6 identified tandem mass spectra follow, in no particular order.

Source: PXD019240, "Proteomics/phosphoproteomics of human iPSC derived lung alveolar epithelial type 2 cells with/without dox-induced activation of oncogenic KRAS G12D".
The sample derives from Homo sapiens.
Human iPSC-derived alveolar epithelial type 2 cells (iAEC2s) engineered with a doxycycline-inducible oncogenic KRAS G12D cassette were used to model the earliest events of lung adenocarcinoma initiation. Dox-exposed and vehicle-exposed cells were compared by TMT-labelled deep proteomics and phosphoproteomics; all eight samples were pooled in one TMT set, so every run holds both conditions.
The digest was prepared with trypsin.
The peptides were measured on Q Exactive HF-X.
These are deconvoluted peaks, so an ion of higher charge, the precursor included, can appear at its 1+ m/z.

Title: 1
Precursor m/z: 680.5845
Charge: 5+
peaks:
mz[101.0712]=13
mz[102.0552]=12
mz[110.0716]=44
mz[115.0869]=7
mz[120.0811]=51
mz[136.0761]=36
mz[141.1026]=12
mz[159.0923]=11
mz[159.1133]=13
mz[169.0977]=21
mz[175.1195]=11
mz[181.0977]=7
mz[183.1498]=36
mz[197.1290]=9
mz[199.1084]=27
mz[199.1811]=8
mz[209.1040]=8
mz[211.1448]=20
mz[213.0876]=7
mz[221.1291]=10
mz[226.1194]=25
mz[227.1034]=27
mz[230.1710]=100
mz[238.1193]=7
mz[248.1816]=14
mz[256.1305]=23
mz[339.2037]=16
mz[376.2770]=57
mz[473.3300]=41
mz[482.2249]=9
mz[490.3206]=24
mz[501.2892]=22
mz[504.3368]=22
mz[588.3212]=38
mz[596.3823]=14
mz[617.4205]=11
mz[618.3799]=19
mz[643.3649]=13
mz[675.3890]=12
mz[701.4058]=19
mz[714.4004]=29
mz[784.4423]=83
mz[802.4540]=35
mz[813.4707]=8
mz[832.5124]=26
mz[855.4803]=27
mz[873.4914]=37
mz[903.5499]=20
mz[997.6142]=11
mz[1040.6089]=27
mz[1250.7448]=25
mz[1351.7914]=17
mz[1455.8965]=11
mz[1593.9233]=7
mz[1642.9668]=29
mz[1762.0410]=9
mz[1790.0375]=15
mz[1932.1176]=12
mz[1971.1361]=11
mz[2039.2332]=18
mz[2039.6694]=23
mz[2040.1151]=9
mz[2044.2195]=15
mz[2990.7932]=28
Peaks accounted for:
376.28,y1 +K(tmt)
504.34,y2 +Q
617.42,y3 +I
832.51,y5 +SQ
903.55,y6 +A
1040.61,y7 +H
1250.74,y9 +PI
1351.79,y10 +T
1593.92,y12 +LE
1932.12,y15 +PQL
501.29,b3 +(tmt)-AAE
588.32,b4 +S
701.41,b5 +L
802.45,b6 +T
873.49,b7 +A
784.44,b6-H2O
855.48,b7-H2O
238.12,PAS-H2O internal
256.13,PAS internal
339.20,PQL internal
482.22,PEPAS internal
101.07,immonium Q
102.06,immonium E
110.07,immonium H
230.17,cleaved tag
Interpretation: (tmt)-AAESLTAIPEPASPQLLETPIHASQIQK(tmt)
ID confidence: 99%
Calculated monoisotopic mass: 3397.8863 Da | Precursor mass error: -0.0 ppm | Explained intensity: 50% | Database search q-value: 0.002 | Order taken from the database: A1-E3, I8-S13, P14-L16, L17-E18, P20-I21, S24-Q25

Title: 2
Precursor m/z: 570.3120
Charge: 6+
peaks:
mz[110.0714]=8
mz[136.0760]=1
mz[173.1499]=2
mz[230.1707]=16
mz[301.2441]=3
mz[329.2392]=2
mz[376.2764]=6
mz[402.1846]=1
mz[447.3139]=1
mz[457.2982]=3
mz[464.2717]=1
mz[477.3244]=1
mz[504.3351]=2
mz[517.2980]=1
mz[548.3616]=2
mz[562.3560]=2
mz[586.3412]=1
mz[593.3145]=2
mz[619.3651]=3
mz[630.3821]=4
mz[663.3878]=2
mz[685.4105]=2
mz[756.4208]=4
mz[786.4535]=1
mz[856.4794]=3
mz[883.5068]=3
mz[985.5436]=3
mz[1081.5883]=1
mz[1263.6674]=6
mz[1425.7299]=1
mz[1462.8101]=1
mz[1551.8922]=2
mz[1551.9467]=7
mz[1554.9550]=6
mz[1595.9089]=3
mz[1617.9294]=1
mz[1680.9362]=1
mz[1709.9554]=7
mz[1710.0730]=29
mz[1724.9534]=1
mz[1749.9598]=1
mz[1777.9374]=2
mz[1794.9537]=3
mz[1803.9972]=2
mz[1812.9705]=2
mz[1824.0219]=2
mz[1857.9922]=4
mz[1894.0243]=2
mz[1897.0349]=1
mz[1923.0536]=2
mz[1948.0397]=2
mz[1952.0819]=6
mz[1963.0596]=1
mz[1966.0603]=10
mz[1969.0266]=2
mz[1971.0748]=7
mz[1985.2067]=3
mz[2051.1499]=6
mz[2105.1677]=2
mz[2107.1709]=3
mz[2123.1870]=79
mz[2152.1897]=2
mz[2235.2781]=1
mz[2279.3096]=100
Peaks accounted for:
376.28,y1 +K(tmt)
562.36,y2 +W
883.51,y5 +PSH
457.30,b2 +(tmt)-QV
586.34,b3 +E
685.41,b4 +V
786.45,b5 +T
1551.89,b10
1680.94,b11 +E
1969.03,b13 +C(cam)Q
110.07,immonium H
230.17,cleaved tag
Interpretation: (tmt)-QVEVTVHK(tmt)GDEC(cam)QLVGPAQPSHWK(tmt)
ID confidence: 90%
Calculated monoisotopic mass: 3415.8279 Da | Precursor mass error: +0.1 ppm | Explained intensity: 12% | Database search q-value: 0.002 | Order taken from the database: Q1-V2, V6-D10, C12-Q13, L14-Q19, P20-H22

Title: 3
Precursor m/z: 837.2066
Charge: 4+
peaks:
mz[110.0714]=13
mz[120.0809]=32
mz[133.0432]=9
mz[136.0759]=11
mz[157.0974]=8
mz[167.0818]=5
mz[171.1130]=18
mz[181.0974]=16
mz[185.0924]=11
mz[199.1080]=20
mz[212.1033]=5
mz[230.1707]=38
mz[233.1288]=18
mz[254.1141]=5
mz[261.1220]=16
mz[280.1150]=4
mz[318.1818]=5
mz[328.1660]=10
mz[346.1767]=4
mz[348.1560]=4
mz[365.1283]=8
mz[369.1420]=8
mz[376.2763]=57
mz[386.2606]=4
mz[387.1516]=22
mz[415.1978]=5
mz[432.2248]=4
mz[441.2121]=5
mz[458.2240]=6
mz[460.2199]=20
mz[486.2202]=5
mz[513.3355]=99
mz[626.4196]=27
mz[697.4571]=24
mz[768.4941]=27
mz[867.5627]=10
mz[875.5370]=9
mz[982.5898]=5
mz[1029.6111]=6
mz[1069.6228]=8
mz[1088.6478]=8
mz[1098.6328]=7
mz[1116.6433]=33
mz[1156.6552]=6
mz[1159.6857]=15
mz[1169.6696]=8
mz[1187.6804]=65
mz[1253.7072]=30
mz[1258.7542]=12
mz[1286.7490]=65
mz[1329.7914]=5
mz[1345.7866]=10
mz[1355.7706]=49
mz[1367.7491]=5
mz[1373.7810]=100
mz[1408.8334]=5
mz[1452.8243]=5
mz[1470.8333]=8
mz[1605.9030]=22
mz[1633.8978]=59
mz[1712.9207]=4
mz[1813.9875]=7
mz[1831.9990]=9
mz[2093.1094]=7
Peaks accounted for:
376.28,y1 +K(tmt)
513.34,y2 +H
626.42,y3 +L
697.46,y4 +A
768.49,y5 +A
867.56,y6 +V
982.59,y7 +D
1069.62,y8 +S
1156.66,y9 +S
1253.71,y10 +P
1367.75,y11 +N
1712.92,y14 +PTF
875.54,b5
1029.61,b7 +PG
1116.64,b8 +S
1187.68,b9 +A
1286.75,b10 +V
1373.78,b11 +S
1470.83,b12 +P
1633.90,b13 +Y
1832.00,b15 +PT
2093.11,b17 +FN
1098.63,b8-H2O
1169.67,b9-H2O
1355.77,b11-H2O
1452.82,b12-H2O
1813.99,b15-H2O
1088.65,a8
1159.69,a9
1258.75,a10
1345.79,a11
1605.90,a13
157.10,SP-CO internal
167.08,SP-H2O internal
171.11,AV internal
181.10,PT-H2O internal
185.09,SP internal
199.11,PT internal
212.10,NP internal
233.13,PY-CO internal
261.12,PY internal
328.17,PTF-H2O internal
346.18,PTF internal
348.16,SPY internal
387.15,PSSD internal
460.22,PTFN internal
486.22,PSSDV internal
110.07,immonium H
120.08,immonium F
136.08,immonium Y
230.17,cleaved tag
Interpretation: (tmt)-SSK(tmt)GGPGSAVSPYPTFNPSSDVAALHK(tmt)
ID confidence: 99%
Calculated monoisotopic mass: 3344.7973 Da | Precursor mass error: -0.0 ppm | Explained intensity: 94% | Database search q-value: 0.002 | Order taken from the database: S1-G5, P6-G7, P14-T15

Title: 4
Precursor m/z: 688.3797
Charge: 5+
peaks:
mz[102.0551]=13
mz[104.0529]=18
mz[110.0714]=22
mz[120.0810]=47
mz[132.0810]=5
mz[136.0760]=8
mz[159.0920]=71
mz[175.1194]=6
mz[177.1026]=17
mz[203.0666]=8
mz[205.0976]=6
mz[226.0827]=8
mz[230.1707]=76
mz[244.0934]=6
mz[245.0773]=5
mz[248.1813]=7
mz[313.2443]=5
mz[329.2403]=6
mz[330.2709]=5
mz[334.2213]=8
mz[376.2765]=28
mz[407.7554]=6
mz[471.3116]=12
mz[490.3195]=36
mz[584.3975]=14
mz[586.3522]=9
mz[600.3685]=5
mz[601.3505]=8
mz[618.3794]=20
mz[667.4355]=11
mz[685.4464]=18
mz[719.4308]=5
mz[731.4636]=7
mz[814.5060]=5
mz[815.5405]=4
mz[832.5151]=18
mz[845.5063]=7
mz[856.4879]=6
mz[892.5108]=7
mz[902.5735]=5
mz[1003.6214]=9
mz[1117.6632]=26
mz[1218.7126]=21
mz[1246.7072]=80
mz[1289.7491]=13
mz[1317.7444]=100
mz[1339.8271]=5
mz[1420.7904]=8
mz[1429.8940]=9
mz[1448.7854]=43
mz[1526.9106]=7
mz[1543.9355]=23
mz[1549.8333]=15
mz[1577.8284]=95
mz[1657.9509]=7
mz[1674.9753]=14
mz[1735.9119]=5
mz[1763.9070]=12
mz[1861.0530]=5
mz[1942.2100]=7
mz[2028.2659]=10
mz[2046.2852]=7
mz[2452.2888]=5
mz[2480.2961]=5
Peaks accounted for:
376.28,y1 +K(tmt)
490.32,y2 +N
618.38,y3 +Q
731.46,y4 +L
845.51,y5 +N
1429.89,y8 +NK(tmt)L
1543.94,y9 +N
1674.98,y10 +M
1861.05,y11 +W
329.24,b1 +(tmt)-V
815.54,b3 +EK(tmt)
902.57,b4 +S
1003.62,b5 +T
1117.66,b6 +N
1246.71,b7 +E
1317.74,b8 +A
1448.79,b9 +M
1577.83,b10 +E
1763.91,b11 +W
2480.30,b15
600.37,y3-H2O
601.35,y3-NH3
1526.91,y9-NH3
1657.95,y10-NH3
1218.71,a7
1289.75,a8
1420.79,a9
1549.83,a10
1735.91,a11
2452.29,a15
226.08,NE-H2O internal
244.09,NE internal
586.35,NNK(tmt) internal
102.06,immonium E
104.05,immonium M
159.09,immonium W
230.17,cleaved tag
Interpretation: (tmt)-VEK(tmt)STNEAMEWMNNK(tmt)LNLQNK(tmt)
ID confidence: 99%
Calculated monoisotopic mass: 3436.8618 Da | Precursor mass error: +0.1 ppm | Explained intensity: 75% | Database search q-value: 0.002 | Order taken from the database: E2-K3, N14-K15

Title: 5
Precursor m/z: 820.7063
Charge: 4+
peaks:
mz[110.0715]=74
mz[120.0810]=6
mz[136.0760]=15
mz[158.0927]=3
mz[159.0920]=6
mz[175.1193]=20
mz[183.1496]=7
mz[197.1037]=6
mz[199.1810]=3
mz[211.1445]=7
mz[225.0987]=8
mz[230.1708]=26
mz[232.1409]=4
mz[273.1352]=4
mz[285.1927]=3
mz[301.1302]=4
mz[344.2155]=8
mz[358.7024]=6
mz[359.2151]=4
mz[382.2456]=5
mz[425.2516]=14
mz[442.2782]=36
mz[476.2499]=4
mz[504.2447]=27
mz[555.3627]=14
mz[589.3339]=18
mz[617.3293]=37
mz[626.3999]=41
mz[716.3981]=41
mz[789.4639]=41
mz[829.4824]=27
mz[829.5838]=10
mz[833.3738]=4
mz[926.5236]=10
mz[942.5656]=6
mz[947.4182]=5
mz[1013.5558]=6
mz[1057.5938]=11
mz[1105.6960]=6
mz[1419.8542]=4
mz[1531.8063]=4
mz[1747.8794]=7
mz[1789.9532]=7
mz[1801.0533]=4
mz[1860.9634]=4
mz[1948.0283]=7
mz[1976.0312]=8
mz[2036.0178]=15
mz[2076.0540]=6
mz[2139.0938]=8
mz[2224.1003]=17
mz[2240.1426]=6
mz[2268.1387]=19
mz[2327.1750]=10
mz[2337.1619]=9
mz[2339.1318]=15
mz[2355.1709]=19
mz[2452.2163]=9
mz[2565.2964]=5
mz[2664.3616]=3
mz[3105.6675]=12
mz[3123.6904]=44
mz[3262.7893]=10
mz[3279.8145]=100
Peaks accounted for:
175.12,y1 +R
829.58,y5
1105.70,y7 +FE
1419.85,y10 +SQV
359.22,b1 +(tmt)-E
833.37,b5
947.42,b6 +N
1531.81,b9 +LNK(tmt)
1747.88,b11 +SE
1860.96,b12 +I
2076.05,b14 +SQ
158.09,y1-NH3
3279.81,precursor
120.08,immonium F
230.17,cleaved tag
Interpretation: (tmt)-ESEEENLNK(tmt)SEISQVFEIALK(tmt)R
ID confidence: 90%
Calculated monoisotopic mass: 3278.7967 Da | Precursor mass error: -0.2 ppm | Explained intensity: 22% | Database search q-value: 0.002 | Order taken from the database: S2-E5, L7-K9, S10-E11, S13-Q14, F16-E17, I18-K21

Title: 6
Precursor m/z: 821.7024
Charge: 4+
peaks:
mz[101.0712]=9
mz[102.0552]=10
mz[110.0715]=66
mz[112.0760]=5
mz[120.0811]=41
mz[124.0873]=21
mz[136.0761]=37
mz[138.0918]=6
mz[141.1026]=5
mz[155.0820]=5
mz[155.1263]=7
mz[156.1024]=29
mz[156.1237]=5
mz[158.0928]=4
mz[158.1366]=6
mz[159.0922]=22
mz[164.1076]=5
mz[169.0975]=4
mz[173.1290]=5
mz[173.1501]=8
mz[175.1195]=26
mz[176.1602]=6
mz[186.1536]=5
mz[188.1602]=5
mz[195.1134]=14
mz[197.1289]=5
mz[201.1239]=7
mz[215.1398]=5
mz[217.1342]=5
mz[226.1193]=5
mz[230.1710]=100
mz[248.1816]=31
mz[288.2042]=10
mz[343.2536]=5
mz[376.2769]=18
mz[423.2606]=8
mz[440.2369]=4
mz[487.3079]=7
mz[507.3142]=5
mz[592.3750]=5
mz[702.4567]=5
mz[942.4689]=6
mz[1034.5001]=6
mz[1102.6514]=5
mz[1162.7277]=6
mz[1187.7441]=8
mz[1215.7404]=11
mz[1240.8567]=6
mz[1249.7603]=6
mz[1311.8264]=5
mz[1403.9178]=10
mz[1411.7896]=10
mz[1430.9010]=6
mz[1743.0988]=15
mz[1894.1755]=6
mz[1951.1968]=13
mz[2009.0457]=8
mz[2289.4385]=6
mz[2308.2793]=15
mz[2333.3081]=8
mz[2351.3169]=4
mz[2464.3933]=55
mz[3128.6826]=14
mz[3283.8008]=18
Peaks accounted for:
175.12,y1 +R
440.24,y3 +HQ
1411.79,y10
423.26,b3²⁺ +(tmt)-EK(tmt)E
1102.65,b6 +ISG
1215.74,b7 +L
158.09,y1-NH3
1187.74,a7
3283.80,precursor
101.07,immonium Q
102.06,immonium E
110.07,immonium H
159.09,immonium W
230.17,cleaved tag
Interpretation: (tmt)-EK(tmt)EISGLWNELDSLK(tmt)DAVEHQR
ID confidence: 90%
Calculated monoisotopic mass: 3282.7817 Da | Precursor mass error: -0.4 ppm | Explained intensity: 36% | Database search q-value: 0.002 | Order taken from the database: E1-E3, I4-G6, W8-D12, S13-E19, H20-Q21